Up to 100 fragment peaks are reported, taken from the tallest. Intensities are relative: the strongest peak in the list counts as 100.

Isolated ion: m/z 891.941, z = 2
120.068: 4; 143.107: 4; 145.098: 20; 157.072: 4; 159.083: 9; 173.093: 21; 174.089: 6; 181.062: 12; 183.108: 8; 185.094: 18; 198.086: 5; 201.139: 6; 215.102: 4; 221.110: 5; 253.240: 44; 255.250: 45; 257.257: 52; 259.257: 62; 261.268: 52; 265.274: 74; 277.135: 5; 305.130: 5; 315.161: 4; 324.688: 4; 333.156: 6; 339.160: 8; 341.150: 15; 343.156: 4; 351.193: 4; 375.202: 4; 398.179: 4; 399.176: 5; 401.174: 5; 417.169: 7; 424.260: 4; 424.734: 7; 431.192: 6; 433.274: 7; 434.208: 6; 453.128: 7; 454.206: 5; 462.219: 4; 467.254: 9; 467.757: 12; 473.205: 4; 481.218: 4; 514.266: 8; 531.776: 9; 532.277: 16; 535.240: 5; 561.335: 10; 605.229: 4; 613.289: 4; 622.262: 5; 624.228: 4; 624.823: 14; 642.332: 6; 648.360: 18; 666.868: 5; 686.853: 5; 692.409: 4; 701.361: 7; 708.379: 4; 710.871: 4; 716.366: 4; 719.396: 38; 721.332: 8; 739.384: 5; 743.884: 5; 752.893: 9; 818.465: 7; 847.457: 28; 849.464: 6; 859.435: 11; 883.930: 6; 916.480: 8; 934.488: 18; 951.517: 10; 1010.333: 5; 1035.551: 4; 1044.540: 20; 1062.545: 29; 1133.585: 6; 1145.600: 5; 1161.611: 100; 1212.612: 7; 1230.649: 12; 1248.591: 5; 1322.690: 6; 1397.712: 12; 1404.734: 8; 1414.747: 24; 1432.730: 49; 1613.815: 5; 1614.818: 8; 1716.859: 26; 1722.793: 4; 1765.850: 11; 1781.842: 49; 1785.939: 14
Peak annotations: 433.274 b1, 535.240 y5, 561.335 b2, 622.262 y6, 648.360 b3, 719.396 b4, 721.332 y7, 847.457 b5, 916.480 b6-H2O, 934.488 b6, 1044.540 b7-H2O, 1062.545 b7, 1161.611 b8, 1230.649 b9-H2O, 1432.730 b11-H2O
Peptide call: (+304.21)-QQSAQSQVSTTAEN - confident
Monoisotopic mass: 1781.8716 Da | Share of listed intensity explained: 27% | Bonds covered: 9 of 13 | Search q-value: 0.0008 | Observed mass: 1781.867 Da | Peptide ends: one end was not made by the enzyme | Residues the ladder does not order: T10-N14

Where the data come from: The sample analysed here came from Cricetulus griseus. Proteins were subjected to digestion with trypsin. The instrument used was timsTOF Pro.